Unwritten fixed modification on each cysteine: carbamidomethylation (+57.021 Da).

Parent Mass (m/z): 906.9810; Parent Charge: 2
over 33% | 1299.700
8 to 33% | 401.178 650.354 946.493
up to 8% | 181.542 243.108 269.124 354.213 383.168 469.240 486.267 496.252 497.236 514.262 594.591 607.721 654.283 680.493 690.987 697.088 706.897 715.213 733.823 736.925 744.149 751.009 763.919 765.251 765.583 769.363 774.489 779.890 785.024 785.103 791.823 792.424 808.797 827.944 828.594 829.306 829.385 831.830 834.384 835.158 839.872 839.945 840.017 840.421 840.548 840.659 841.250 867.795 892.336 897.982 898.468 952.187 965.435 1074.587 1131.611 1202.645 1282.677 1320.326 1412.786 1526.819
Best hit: GTQNIPAGKPSLQTSSAR - 90%
Mass error: -0.8 ppm; From protein: Transcriptional repressor p66-alpha (GATAD2A, Q86YP4); Residues: 196-213; Measured neutral mass: 1811.947 Da
Explained peaks: 243.108 is int. QN, 269.124 is b3-H2O, 354.213 is int. PAGK, 383.168 is b4-H2O, 401.178 is b4, 486.267 is a5, 496.252 is b5-H2O, 497.236 is b5-NH3, 514.262 is b5, 650.354 is y13^2, 706.897 is y14^2, 763.919 is y15^2, 827.944 is y16^2, 897.982 is prec-H2O^2, 898.468 is prec-NH3^2, 946.493 is y9, 1074.587 is y10, 1131.611 is y11, 1202.645 is y12, 1282.677 is y13-NH3, 1299.700 is y13, 1412.786 is y14, 1526.819 is y15

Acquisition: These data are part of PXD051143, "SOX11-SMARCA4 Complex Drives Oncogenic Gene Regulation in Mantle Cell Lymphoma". Organism of origin: Homo sapiens. Recorded for this sample: strain: JVM2; material: nuclear protein extract; genotype: BioID2-SOX11 fusion; treatment: doxycycline 0.1 ug/mL and biotin 50 uM; time: 24 h; extract: streptavidin pull-down of biotinylated proteins. Protease for the digest: trypsin. Measured on Orbitrap Fusion Lumos (HCD).